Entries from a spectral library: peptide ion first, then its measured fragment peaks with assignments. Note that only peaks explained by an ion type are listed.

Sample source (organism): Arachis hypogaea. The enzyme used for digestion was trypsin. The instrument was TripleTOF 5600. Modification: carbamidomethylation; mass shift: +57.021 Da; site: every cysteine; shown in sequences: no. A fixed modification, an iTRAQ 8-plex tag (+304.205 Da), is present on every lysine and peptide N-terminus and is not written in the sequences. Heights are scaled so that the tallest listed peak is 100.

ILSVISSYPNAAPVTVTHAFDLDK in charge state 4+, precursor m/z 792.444
136.0762|79% [Imm-Y]
212.1030|37% [internal PN]
298.1762|12% [internal PVT]
305.2097|17% [tag ion]
354.1757|25% [internal PNAA]
418.2938|60% [b1]
451.3166|36% [y1]
531.3795|36% [b2]
600.3978|67% [b3-H2O]
618.4088|56% [b3]
679.4310|14% [y3]
699.4705|41% [b4-H2O]
717.4761|100% [b4]
830.5634|17% [b5]
917.5909|12% [b6]
941.5180|23% [y5]
986.6146|53% [b7-H2O]
1000.5359|42% [y16^2]
1012.5573|22% [y6]
1646.8917|72% [y12]
1717.9360|12% [y13]
1788.9708|16% [y14]
2000.0449|12% [y16]
2001.0936|32% [b17-NH3]
Posterior probability: 99%

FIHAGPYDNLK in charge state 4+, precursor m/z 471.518
110.0716|100% [Imm-H]
136.0779|33% [Imm-Y]
305.2114|24% [tag ion]
452.2824|64% [b1]
565.3724|46% [b2]
702.4228|28% [b3]
773.4562|26% [b4]
830.4797|18% [b5]
927.5377|13% [b6]
1205.6030|36% [b8]
1319.6659|39% [b9]
Posterior probability: 99%

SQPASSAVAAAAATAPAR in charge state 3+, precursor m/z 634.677
175.1185|41% [y1]
297.1565|30% [internal QPA]
326.1767|39% [y3-NH3]
343.2106|27% [y3]
515.2972|70% [y5]
520.3003|83% [b2]
586.3236|100% [y6]
657.3658|72% [y7]
688.3882|33% [b4]
775.4258|53% [b5]
799.4484|33% [y9]
844.4541|31% [b6-H2O]
933.4995|69% [b7]
1103.5945|33% [b9]
Posterior probability: 99%

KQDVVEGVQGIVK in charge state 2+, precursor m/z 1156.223
451.3119|100% [y1]
550.3879|36% [y2]
720.5057|27% [y4]
737.5062|81% [b1]
824.9717|33% [b10^2]
980.5907|55% [b3]
1079.6753|45% [b4]
1331.8141|36% [y10]
Posterior probability: 99%

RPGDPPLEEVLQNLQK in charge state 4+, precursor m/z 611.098
437.2403|31% [internal PPLE]
451.3171|92% [y1]
562.3597|20% [y2-NH3]
566.2808|21% [internal PPLEE]
579.3679|39% [y2]
692.4565|18% [y3]
697.8728|27% [b10^2]
730.4175|84% [b4]
827.4593|33% [b5]
924.5311|19% [b6]
1166.6273|55% [b8]
1295.6948|100% [b9]
1394.7823|32% [b10]
Posterior probability: 99%